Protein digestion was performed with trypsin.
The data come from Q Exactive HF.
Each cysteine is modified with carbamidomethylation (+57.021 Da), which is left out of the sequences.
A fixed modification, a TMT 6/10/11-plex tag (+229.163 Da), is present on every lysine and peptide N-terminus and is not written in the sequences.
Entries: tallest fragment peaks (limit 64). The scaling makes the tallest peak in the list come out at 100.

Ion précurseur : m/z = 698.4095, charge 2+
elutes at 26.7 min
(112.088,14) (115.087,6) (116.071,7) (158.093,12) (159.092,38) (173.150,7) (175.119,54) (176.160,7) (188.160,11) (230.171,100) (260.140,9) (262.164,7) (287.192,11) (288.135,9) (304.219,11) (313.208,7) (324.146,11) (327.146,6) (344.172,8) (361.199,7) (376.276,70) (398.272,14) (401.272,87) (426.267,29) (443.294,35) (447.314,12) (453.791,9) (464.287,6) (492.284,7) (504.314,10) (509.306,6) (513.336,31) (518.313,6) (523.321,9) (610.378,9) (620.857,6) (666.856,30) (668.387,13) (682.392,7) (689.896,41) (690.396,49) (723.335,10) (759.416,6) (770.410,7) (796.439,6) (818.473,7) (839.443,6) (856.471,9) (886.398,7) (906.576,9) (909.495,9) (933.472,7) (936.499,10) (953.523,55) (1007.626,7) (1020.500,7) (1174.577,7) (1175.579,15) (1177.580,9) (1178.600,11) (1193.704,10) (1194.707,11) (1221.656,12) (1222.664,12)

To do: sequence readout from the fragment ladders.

The precursor ion at m/z 698.4095 carries charge 2+, so its neutral mass is 1394.804 Da.

Starting from water plus a proton (19.018), the y series reads from the C-terminus:
y1 175.119: +156.101 = R
y2 361.199: +186.080 = W
y? 759.416: +398.217 = an open gap
y? 856.471: +97.055 = P
y? 953.523: +97.052 = P
Remainder from the last y ion to MH+: 442.29 = a mass that would fit G + R, or N + V, after taking off the terminal +229.16

b series, reading in from the N-terminus, initial value a proton (1.007):
b1 287.192: +286.185 = G with the terminal +229.16
b2 443.294: +156.102 = R

Together the steps give GRPP{398.217}WR, with each open stretch written as its mass.

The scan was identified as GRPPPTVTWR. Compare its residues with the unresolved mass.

PTVT accounts for the 398.217 gap (calc. 398.217).
Peptide mass: 1394.799 Da (calculated).

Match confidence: 99%
Identified fragments:
230.171  cleaved tag
953.523  y8
175.119  y1
690.396  p-NH3++ M+1
689.896  p-NH3++
159.092  imm. W
443.294  b2
426.267  b2-NH3
112.088  imm. R-NH3
158.093  y1-NH3
287.192  b1
936.499  y8-NH3
523.321  b3-NH3
856.471  y7
344.172  y2-NH3
361.199  y2
492.284  int. PPPTV
818.473  b6-NH3
509.306  b8-H2O++
759.416  y6
839.443  y7-NH3
518.313  b8++